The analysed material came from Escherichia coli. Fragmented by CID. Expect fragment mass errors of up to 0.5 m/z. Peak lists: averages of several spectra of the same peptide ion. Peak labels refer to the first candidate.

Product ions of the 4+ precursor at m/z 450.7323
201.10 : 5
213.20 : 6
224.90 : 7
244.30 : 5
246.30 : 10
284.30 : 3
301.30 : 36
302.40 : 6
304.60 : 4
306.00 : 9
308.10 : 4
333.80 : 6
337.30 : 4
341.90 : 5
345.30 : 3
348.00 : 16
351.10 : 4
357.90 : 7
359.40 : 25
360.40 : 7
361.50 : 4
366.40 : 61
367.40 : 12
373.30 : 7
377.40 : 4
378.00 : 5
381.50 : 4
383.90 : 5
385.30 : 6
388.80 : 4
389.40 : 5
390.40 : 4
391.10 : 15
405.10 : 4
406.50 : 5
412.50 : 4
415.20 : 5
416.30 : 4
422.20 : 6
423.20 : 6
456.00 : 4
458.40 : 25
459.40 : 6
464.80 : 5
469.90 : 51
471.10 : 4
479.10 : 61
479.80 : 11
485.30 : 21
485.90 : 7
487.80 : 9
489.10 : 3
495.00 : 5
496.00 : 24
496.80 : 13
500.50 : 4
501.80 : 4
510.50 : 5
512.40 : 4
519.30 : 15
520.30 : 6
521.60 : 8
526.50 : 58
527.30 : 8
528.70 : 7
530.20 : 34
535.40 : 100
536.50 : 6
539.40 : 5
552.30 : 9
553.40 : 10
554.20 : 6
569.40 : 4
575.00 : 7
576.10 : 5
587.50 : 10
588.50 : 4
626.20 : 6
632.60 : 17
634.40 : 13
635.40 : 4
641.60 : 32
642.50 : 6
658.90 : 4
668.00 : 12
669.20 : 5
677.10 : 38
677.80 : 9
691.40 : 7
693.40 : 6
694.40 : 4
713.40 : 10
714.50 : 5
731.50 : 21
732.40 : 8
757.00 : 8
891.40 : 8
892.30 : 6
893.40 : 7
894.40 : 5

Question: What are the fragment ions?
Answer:
201.10: b_2
244.30: y_2
301.30: y_3
366.40: y_7(2+)
391.10: b_4-H2O
469.90: b_8-H2O(2+)
479.10: b_8(2+)
519.30: y_5
520.30: y_5 iso1
526.50: b_9-H2O(2+)
535.40: b_9(2+)
632.60: b_11-H2O(2+)
634.40: y_6
635.40: y_6 iso1
641.60: b_11(2+)
668.00: b_12-H2O(2+)
677.10: b_12(2+)
713.40: y_7-H2O
731.50: y_7
732.40: y_7 iso1

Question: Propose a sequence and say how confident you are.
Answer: EAHALRDYLPDAFGPK (99%)

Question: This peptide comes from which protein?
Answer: Cytidine deaminase (cdd, P0ABF6), residues 153 to 168.

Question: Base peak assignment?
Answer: m/z 535.40 is b_9(2+): the first 9 residues (EAHALRDYL), charge 2+.